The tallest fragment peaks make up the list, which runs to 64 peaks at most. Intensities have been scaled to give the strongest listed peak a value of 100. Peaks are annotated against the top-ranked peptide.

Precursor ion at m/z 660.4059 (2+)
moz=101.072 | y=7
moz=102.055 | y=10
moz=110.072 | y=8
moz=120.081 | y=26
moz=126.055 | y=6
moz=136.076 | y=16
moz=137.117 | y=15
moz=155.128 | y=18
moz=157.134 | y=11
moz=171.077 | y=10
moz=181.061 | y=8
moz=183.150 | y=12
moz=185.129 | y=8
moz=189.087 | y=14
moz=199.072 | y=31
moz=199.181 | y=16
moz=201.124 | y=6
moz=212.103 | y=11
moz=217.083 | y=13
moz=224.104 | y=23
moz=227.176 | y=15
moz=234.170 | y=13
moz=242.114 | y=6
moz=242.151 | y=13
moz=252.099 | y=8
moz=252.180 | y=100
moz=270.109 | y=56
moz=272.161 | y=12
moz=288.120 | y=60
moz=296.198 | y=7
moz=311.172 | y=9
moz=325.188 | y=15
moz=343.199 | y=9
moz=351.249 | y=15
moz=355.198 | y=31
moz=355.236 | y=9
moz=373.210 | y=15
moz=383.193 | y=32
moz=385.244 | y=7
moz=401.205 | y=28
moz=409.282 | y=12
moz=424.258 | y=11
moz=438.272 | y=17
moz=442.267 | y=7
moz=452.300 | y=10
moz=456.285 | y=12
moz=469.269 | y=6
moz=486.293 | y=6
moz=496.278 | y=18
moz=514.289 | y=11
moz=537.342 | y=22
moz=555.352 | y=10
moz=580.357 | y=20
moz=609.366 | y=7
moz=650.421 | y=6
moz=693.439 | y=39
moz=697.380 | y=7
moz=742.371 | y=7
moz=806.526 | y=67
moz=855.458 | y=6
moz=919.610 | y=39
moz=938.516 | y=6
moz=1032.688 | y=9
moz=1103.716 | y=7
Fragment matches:
y1 +K(+8.01): 155.128
y2 +P: 252.180
y3 +V: 351.249
y4 +T: 452.300
y5 +Q: 580.357
y6 +L: 693.439
y7 +L: 806.526
y8 +I: 919.610
y9 +L: 1032.688
b2 +ES: 217.083
b3 +A: 288.120
b4 +L: 401.205
b5 +I: 514.289
y1-H2O: 137.117
y2-H2O: 234.170
b2-H2O: 199.072
b3-H2O: 270.109
b4-H2O: 383.193
b5-H2O: 496.278
b6-H2O: 609.366
a1: 102.055
a2: 189.087
a4: 373.210
a5: 486.293
int(AL-CO): 157.134
int(AL): 185.129
int(LI-CO): 199.181
int(TV): 201.124
int(LI): 227.176
int(LQ): 242.151
int(SAL): 272.161
int(LQT-H2O): 325.188
int(LQT): 343.199
int(LLQ): 355.236
int(SALI): 385.244
int(LQTV): 442.267
int(LLQT): 456.285
imm Q: 101.072
Potential peptides:
1. ESALILLQTVPK(+8.01) - 0.99
PTMs: a heavy SILAC label on K12 | Formula: C54[13C]6H106N12[15N]2O18 | Protein: Proton-coupled zinc antiporter SLC30A1 (SLC30A1, Q9Y6M5) | Species: Homo sapiens | Neutral mass: 1318.797 Da | Order taken from the database: E1-S2

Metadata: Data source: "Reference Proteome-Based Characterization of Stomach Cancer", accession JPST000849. Sample origin: Homo sapiens. Conditions of this sample: strain: SNU-16; material: cells; health: stomach cancer; fraction: fraction 6. Cleaved with trypsin. MS2 spectra: HCD, acquired on Q Exactive.